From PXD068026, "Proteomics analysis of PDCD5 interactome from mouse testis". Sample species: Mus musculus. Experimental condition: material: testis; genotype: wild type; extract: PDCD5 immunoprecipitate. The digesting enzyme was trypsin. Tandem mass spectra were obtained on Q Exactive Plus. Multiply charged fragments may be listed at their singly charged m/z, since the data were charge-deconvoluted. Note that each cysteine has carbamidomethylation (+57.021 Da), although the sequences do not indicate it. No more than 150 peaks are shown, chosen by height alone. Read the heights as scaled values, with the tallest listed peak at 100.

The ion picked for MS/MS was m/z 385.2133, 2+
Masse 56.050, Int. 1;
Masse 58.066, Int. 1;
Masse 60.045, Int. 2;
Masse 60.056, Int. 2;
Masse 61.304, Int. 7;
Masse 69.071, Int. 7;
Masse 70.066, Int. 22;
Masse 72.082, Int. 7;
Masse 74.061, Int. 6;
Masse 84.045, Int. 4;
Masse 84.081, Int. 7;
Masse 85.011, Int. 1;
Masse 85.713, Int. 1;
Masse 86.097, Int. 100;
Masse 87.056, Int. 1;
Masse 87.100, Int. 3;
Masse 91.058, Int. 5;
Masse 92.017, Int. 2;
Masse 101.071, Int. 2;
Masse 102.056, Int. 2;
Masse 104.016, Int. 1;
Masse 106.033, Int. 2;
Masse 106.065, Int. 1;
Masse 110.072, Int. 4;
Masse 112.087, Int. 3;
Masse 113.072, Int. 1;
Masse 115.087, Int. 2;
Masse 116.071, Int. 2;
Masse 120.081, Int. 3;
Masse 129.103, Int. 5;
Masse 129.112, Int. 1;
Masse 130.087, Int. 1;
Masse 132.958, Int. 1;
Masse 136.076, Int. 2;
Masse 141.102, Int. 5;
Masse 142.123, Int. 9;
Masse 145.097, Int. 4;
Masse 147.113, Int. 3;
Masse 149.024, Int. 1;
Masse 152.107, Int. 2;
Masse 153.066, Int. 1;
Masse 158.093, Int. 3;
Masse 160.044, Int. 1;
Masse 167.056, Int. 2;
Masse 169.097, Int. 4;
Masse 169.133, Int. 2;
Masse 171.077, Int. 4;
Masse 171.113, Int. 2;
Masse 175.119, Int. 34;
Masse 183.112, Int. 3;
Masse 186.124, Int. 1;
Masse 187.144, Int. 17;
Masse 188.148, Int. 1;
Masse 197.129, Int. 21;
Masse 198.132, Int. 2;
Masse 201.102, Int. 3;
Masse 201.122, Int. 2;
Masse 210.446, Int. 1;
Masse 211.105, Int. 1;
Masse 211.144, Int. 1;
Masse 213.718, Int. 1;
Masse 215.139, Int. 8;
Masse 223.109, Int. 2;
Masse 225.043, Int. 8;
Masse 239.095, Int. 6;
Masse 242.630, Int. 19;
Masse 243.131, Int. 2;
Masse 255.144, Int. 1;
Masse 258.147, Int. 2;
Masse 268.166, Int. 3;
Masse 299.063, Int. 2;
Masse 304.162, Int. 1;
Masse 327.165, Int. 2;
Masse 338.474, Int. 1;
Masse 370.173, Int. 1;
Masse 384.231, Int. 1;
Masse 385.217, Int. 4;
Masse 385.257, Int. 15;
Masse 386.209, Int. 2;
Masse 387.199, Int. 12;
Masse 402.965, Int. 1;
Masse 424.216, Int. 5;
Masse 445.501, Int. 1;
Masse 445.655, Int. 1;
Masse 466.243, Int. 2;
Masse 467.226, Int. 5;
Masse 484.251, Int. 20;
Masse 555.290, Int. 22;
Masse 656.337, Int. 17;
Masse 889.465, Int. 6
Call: ITAPPDR
Probability: 0.99
Also possible: -
Mods: none | Molecular formula: C33H56N10O11 | Error: -1.2 ppm | Cleavages seen: 5 of 6 | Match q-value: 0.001 | Protein: Actin-related protein T2 (Actrt2, Q9D9L5) | Location: 331-337 | Organism: Mus musculus
Assigned peaks:
  86.097 L/I immonium
  175.119 y(1)
  70.066 P immonium
  555.290 y(5)
  197.129 b(2)-H2O
  484.251 y(4)
  242.630 y(4) 2+
  656.337 y(6)
  187.144 a(2)
  387.199 y(3)
  215.139 b(2)
  74.061 T immonium
  141.102 internal-AP-CO
  467.226 y(4)-NH3
  169.097 internal-AP
  385.217 p 2+
  112.087 R-NH3 immonium
  87.100 L/I immonium M+1
  158.093 y(1)-NH3
  268.166 b(3)-H2O
  243.131 y(4) 2+ M+1
  466.243 y(4)-H2O
  198.132 b(2)-H2O M+1
  370.173 y(3)-NH3
  188.148 a(2) M+1
  129.112 R immonium